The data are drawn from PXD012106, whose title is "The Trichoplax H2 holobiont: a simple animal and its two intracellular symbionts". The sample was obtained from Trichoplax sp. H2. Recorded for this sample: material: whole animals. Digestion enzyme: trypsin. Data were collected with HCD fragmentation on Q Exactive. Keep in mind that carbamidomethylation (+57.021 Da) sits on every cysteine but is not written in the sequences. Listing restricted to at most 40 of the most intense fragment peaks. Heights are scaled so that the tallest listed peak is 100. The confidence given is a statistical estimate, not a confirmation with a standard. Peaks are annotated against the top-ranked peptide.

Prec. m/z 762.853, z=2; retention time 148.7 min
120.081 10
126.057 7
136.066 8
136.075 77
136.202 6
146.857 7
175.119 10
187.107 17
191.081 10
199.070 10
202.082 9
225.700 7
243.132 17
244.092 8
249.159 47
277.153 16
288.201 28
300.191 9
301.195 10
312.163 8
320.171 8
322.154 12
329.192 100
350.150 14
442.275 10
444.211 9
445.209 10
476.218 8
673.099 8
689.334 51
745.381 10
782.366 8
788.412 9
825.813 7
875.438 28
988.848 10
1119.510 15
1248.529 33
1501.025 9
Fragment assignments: 175.119 -> y1+ +R, 329.192 -> y3+ +PG, 442.275 -> y4+ +I, 689.334 -> y6+ +SC, 788.412 -> y7+ +V, 875.438 -> y8+ +S, 1119.510 -> y10+ +DE, 1248.529 -> y11+ +E, 277.153 -> b2+ +LY, 312.163 -> y3-NH3+, 249.159 -> a2+, 187.107 -> internal SV, 136.075 -> imm(Y)
First choice: LYEDESVSCIPGR
Est. probability: 0.99
Alternative assignments: -
Calculated mass: 1523.6926 Da | Intensity explained: 62% | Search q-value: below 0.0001 | From protein: Tyrosine aminotransferase (TRIADDRAFT_35383, B3RJH2) | Location: 360-372 | Stretches of unproven order: L1-Y2, D4-E5, S8-C9, P11-G12